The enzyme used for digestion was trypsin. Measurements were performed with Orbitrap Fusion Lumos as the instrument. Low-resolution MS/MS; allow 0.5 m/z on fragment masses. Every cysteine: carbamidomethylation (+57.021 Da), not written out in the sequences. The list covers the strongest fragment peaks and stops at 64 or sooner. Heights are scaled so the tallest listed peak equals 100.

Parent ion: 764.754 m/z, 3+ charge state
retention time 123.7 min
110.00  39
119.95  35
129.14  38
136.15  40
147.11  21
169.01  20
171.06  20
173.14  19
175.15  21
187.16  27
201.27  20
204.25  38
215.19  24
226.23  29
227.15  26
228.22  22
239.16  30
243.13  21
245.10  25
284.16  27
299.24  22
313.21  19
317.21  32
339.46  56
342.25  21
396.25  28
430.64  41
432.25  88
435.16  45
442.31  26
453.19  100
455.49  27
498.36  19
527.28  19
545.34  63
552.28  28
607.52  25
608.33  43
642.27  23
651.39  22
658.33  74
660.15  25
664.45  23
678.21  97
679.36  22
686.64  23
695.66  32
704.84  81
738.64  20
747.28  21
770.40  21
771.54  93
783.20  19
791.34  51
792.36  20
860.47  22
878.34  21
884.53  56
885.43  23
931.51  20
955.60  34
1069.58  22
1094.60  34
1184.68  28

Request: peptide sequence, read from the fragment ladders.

Neutral mass 2291.240 Da (precursor m/z 764.754, 3+).

Take water plus a proton (19.018) as the start and read the y series from the C-terminus:
y1 147.11: +128.09 = K/Q
y2 204.25: +57.14 = G
y3 317.21: +112.96 = L/I
y4 432.25: +115.04 = D
y5 545.34: +113.09 = L/I
y6 658.33: +112.99 = L/I
y7 771.54: +113.21 = L/I
y8 884.53: +112.99 = L/I
y9 955.60: +71.07 = A
y10 1069.58: +113.98 = N
y11 1184.68: +115.10 = D
Step from the final y ion to the whole peptide (MH+): 1107.57 = a gap that this step does not resolve

From the N-terminus, the b series, with one proton (1.007) as its origin:
b2 239.16: +238.15 = a mass that would fit H + T
b4 453.19: +214.03 = a mass that would fit D + V, or L/I + T
b6 678.21: +225.02 = a mass that would fit K/Q + P
b7 791.34: +113.13 = L/I
b8 878.34: +87.00 = S

Between the cleavages of b 878.34 and y 1184.68, by the precursor mass: 230.23 = a mass that would fit D + D, or E + T, or M + V

Result: <238.15><214.03><225.02>LS<230.23>DNALLLLDLG(K/Q), incomplete where a mass is shown. L stands for leucine or isoleucine, which have the same mass.

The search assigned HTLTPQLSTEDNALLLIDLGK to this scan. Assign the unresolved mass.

238.15 Da is HT, whose residues add up to 238.107.
214.03 Da is LT, whose residues add up to 214.132.
225.02 Da is PQ, whose residues add up to 225.111.
230.23 Da is TE, whose residues add up to 230.090.
Total: 2291.237 Da calculated, 2291.240 Da from the precursor.

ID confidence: confident, 99%
Fragment annotation:
imm(H)	110.00
b2++	119.95
y1-H2O	129.14
y1	147.11
y2-NH3	187.16
y2	204.25
b2	239.16
y3-H2O	299.24
y3	317.21
b7++	396.25
y4	432.25
b4-H2O	435.16
b4	453.19
y5-H2O	527.28
y5	545.34
y6	658.33
b6	678.21
b6 iso1	679.36
b13++	704.84
y7	771.54
b7	791.34
b7 iso1	792.36
b8-H2O	860.47
b8	878.34
y8	884.53
y8 iso1	885.43
y9	955.60
y10	1069.58
y11	1184.68